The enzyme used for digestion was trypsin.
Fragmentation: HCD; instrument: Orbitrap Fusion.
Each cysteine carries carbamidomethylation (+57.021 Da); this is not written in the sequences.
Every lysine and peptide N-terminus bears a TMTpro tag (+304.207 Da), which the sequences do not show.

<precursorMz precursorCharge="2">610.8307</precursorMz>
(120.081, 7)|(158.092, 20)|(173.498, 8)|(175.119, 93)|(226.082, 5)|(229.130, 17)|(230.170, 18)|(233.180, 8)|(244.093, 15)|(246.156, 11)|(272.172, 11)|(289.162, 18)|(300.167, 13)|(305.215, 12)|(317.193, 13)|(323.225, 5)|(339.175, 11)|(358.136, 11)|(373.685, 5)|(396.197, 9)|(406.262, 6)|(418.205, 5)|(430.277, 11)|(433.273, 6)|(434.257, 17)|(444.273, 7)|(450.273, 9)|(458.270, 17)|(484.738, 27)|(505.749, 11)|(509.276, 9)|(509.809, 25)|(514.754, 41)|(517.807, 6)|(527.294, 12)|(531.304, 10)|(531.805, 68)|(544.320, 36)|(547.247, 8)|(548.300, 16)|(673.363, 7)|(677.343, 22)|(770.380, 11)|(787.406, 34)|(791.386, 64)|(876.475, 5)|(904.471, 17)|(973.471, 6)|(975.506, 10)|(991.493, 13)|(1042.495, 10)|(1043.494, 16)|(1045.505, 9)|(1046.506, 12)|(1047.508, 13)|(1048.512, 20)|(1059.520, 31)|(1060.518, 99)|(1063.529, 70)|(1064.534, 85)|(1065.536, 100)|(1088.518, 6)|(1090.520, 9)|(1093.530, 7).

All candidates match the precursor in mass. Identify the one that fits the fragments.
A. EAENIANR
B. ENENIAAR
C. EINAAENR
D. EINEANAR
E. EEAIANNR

B, ENENIAAR.

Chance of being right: 99%
Fragment assignments: 158.092 y1-NH3, 175.119 y1, 229.130 y2-NH3, 246.156 y2, 300.167 y3-NH3, 305.215 whole tag, 317.193 y3, 358.136 internal NEN, 406.262 a1, 430.277 y4, 434.257 b1, 527.294 y5-NH3, 544.320 y5, 548.300 b2, 673.363 y6, 677.343 b3, 770.380 y7-NH3, 787.406 y7, 791.386 b4, 876.475 a5, 904.471 b5, 975.506 b6